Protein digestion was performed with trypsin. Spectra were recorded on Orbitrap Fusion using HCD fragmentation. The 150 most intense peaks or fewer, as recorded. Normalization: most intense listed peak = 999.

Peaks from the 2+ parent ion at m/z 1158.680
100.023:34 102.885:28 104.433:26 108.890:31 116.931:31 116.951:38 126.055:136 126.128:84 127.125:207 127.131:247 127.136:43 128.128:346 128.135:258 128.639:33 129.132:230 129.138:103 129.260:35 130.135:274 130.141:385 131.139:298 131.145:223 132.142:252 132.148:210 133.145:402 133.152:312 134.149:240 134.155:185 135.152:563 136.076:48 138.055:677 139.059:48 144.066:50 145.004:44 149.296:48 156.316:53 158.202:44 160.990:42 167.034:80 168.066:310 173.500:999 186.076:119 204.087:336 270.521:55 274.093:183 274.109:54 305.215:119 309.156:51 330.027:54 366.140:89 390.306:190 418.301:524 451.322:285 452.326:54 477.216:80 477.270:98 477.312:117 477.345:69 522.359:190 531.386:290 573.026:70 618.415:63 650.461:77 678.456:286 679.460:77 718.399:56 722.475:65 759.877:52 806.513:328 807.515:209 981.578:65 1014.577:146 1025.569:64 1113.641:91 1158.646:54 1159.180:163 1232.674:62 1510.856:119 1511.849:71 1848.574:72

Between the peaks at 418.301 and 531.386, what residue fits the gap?
The gap is 113.085, which matches leucine or isoleucine (L/I), residue mass 113.084.

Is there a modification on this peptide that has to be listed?
Yes, the peptide is modified: a TMTpro tag on the N-terminus and a TMTpro tag on K15.

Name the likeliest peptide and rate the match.
[TMTpro]-ILFQPQTAVYESLAK[TMTpro], probability 99%

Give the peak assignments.
451.322 y_1; 522.359 y_2; 722.475 y_4; 1014.577 y_6; 1113.641 y_7; 1510.856 y_11; 418.301 b_1; 531.386 b_2; 678.456 b_3; 806.513 b_4; 618.415 y_3-NH3; 390.306 a_1; 650.461 a_3; 136.076 Y immonium; 305.215 whole tag; 126.128 tag reporter; 127.125 tag reporter; 127.131 tag reporter; 127.136 tag reporter; 128.128 tag reporter; 128.135 tag reporter; 129.132 tag reporter; 129.138 tag reporter; 130.135 tag reporter; 130.141 tag reporter; 131.139 tag reporter; 131.145 tag reporter; 132.142 tag reporter; 132.148 tag reporter; 133.145 tag reporter; 133.152 tag reporter; 134.149 tag reporter; 134.155 tag reporter; 135.152 tag reporter; 452.326 y_1 13C; 679.460 b_3 13C; 807.515 b_4 13C; 1511.849 y_11 13C